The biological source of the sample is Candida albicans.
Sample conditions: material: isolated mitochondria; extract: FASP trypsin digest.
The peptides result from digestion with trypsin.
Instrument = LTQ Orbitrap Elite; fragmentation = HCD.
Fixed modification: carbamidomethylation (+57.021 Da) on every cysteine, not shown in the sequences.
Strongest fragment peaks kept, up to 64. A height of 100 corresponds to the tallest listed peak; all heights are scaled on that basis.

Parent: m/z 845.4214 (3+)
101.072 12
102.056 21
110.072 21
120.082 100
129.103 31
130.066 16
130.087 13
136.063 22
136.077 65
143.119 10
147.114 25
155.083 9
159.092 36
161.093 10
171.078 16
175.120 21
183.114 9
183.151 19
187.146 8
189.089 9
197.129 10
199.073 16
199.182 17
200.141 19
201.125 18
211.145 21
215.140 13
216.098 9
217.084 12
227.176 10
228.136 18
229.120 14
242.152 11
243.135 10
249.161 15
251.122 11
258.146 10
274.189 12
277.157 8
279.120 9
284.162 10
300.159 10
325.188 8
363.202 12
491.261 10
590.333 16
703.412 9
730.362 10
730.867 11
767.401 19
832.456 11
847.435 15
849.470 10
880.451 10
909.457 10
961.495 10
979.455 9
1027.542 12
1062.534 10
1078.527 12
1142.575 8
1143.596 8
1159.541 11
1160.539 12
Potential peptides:
#1 TSESEIQQLTFQDFITNYIEK (0.90)
Precursor mass error: +7.9 ppm
Explained intensity: 38%
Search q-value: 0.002
Organism: Candida albicans
Measured neutral mass: 2533.242 Da
Fragment matches: 147.114 y1, 767.401 y6, 1027.542 y8, 1142.575 y9, 880.451 y14++, 189.089 b2, 129.103 y1-H2O, 130.087 y1-NH3, 258.146 y2-H2O, 130.066 y2-NH3++, 171.078 b2-H2O, 161.093 a2, 101.072 imm. Q, 102.056 imm. E, 120.082 imm. F, 136.077 imm. Y